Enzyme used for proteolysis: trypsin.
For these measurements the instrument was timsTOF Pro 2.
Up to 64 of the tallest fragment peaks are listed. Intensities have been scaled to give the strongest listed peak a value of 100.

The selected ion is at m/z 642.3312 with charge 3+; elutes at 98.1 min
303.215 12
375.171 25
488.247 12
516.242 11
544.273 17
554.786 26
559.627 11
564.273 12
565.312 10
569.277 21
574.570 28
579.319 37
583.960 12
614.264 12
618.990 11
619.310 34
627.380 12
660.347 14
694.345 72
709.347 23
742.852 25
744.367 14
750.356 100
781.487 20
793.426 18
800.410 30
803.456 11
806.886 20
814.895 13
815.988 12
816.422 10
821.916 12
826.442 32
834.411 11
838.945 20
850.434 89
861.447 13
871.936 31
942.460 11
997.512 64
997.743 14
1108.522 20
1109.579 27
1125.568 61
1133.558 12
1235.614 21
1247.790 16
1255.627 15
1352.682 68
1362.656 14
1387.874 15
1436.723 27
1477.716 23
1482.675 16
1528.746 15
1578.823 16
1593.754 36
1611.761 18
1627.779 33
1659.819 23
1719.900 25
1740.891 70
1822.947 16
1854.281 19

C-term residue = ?
Arginine (R)

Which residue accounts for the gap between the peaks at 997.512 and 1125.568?
A residue mass of 128.059, that of glutamine (Q), matches the observed gap of 128.056.

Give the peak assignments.
- 303.215: y2 +KR
- 579.319: y4 +FE
- 694.345: y5 +D
- 793.426: y6 +V
- 850.434: y7 +G
- 997.512: y8 +F
- 1125.568: y9 +Q
- 1352.682: y11 +VQ
- 750.356: y12(2+) +M(ox)
- 1627.779: y13 +Q
- 1740.891: y14 +L
- 1108.522: y9-NH3
- 1235.614: y10-H2O
- 1482.675: y12-NH3
- 488.247: int LQM(ox)V

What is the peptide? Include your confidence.
ALLQM(ox)VQQFGVDFEKR
Certainty: very high, 99%

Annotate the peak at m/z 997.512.
At m/z 997.512 the ion is y8, which denotes the last 8 residues (FGVDFEKR), charge 1+.